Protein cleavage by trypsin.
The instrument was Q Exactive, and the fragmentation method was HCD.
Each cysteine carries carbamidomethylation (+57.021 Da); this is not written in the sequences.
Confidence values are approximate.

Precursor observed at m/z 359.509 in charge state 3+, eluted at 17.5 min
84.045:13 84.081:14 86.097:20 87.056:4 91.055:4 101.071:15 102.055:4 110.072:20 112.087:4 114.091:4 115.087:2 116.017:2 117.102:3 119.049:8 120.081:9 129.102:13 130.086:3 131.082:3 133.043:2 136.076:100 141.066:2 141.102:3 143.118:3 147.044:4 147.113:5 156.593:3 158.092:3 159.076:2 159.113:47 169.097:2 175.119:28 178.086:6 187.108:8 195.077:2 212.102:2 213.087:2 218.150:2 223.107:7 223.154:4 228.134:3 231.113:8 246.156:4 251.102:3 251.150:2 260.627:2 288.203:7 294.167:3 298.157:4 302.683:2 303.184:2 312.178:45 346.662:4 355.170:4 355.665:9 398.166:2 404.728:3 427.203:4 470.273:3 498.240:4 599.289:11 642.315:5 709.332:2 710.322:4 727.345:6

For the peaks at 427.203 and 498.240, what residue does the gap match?
The interval measures 71.037 and matches alanine (A), residue mass 71.037.

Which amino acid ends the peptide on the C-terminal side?
It is arginine (R).

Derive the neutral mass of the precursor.
Applying (m/z − 1.00728) × 3 yields 1075.505 Da.

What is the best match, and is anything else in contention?
YSVQTADHR, probability 99%

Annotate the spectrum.
m/z 84.045: imm Q-NH3
m/z 101.071: imm Q
m/z 110.072: imm H
m/z 112.087: imm R-NH3
m/z 136.076: imm Y
m/z 156.593: y2^2
m/z 158.092: y1-NH3
m/z 159.113: internal-SV-CO
m/z 169.097: internal-SV-H2O
m/z 175.119: y1
m/z 187.108: internal-SV
m/z 223.107: a2
m/z 228.134: internal-VQ
m/z 251.102: b2
m/z 294.167: y2-H2O
m/z 312.178: y2
m/z 355.170: y6-H2O^2
m/z 355.665: y6-NH3^2
m/z 427.203: y3
m/z 498.240: y4
m/z 599.289: y5
m/z 709.332: y6-H2O
m/z 710.322: y6-NH3
m/z 727.345: y6

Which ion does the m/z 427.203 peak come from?
The m/z 427.203 peak is y3, meaning the last 3 residues (DHR), charge 1+.

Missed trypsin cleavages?
The peptide contains none.